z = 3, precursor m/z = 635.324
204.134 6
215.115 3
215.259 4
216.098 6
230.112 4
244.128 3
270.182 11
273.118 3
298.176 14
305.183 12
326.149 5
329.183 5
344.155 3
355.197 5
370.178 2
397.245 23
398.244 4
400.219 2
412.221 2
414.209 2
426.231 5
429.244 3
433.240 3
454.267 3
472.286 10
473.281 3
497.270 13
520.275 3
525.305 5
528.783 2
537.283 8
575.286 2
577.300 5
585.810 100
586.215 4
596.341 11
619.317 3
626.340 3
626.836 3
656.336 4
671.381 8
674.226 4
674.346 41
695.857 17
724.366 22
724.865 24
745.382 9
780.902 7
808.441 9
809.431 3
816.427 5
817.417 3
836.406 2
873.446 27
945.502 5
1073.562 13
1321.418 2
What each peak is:
472.286 y3 +PK[Lactyl]R
671.381 y5 +AQ
808.441 y6 +H
945.502 y7 +H
1073.562 y8 +Q
537.283 y8^2
695.857 y11^2 +PGY
724.366 y12^2 +G
780.902 y13^2 +L
216.098 b3 +AGS
344.155 b4 +Q
836.406 y14-17^2
326.149 b4-18
273.118 GSQ internal
329.183 SQL internal
426.231 QPK[Lactyl] internal
497.270 AQPK[Lactyl] internal
724.865 y12^2 isotope
Likeliest peptide: AGSQLGPGYQHHAQPK[Lactyl]R
Certainty: 80%
Next best: other (confidence 20%)

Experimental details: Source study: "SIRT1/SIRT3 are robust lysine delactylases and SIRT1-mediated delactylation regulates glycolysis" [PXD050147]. Taxonomy: Homo sapiens. Conditions of this sample: strain: HepG2; material: cells; health: hepatoblastoma; genotype: wild type; extract: lysine lactylation peptide enrichment (pan anti-Kla). The sample was digested using trypsin. Mass spectrometer Q Exactive HF, fragmentation HCD.